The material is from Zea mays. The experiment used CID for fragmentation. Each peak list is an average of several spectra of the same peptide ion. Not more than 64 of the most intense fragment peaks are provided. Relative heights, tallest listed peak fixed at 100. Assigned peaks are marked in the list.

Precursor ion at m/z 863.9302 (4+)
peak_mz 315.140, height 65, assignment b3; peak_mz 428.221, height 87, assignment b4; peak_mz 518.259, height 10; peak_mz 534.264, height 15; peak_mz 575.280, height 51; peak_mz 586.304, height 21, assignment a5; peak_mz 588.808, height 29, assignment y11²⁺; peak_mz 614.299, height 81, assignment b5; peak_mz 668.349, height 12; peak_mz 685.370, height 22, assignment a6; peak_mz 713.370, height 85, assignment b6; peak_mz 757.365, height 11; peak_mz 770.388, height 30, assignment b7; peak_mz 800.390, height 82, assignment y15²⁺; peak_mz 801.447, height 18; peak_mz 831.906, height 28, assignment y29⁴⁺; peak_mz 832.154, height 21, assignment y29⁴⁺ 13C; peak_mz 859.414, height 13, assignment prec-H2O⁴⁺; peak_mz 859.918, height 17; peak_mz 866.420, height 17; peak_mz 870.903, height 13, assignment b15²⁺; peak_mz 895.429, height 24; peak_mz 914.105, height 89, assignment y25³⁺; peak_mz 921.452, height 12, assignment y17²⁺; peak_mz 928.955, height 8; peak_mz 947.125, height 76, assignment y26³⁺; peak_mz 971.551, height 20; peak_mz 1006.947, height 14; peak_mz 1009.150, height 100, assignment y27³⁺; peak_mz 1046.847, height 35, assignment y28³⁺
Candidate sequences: {"GAWLWVGSEMIHLMELPNPDPLTGRPEHGGR": 0.90}
Mods: none
Formula: C154H234N44O43S2
Monoisotopic mass: 3451.6918 Da
Bond coverage: 10 of 30